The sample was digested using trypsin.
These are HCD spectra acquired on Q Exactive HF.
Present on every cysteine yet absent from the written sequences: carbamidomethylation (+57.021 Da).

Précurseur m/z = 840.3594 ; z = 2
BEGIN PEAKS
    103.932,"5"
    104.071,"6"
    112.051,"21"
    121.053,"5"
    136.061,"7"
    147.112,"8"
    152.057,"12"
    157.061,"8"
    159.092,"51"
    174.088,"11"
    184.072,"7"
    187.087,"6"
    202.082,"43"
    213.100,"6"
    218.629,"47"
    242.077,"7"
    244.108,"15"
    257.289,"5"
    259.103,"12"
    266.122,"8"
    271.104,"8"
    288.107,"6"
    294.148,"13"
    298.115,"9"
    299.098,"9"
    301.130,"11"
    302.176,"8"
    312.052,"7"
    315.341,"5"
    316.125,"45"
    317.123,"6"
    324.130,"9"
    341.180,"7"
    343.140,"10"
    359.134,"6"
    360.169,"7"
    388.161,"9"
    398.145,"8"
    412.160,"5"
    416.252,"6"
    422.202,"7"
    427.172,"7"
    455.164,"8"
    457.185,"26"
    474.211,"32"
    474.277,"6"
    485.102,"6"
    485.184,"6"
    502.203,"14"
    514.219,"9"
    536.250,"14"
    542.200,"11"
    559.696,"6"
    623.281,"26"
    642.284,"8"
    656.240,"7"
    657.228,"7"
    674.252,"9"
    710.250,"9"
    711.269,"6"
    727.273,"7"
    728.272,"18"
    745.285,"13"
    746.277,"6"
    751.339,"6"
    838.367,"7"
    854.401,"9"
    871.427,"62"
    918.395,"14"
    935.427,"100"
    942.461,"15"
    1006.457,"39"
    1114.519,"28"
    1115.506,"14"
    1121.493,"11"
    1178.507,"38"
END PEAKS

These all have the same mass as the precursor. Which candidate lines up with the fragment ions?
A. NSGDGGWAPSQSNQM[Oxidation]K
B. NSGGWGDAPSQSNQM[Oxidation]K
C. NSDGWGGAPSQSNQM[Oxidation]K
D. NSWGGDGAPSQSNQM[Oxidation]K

B, NSGGWGDAPSQSNQM[Oxidation]K.

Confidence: very strong, 99%
Ion assignments: 147.11 = y1; 159.09 = immonium W; 174.09 = a2; 184.07 = b2-H2O; 202.08 = b2; 242.08 = b3-NH3; 244.11 = internal GW; 259.10 = b3; 294.15 = y2; 298.12 = b4-H2O; 299.10 = b4-NH3; 301.13 = internal GGW; 316.13 = b4; 359.13 = internal WGD; 388.16 = internal SGGW; 422.20 = y3; 474.21 = a5; 502.20 = b5; 536.25 = y4; 542.20 = b6-NH3; 623.28 = y5; 642.28 = internal PSQSNQ; 656.24 = b7-H2O; 657.23 = b7-NH3; 674.25 = b7; 727.27 = b8-H2O; 745.29 = b8; 751.34 = y6; 838.37 = y7; 871.43 = y8-CH4SO; 918.40 = y8-NH3; 935.43 = y8; 942.46 = y9-CH4SO; 1006.46 = y9; 1121.49 = y10; 1178.51 = y11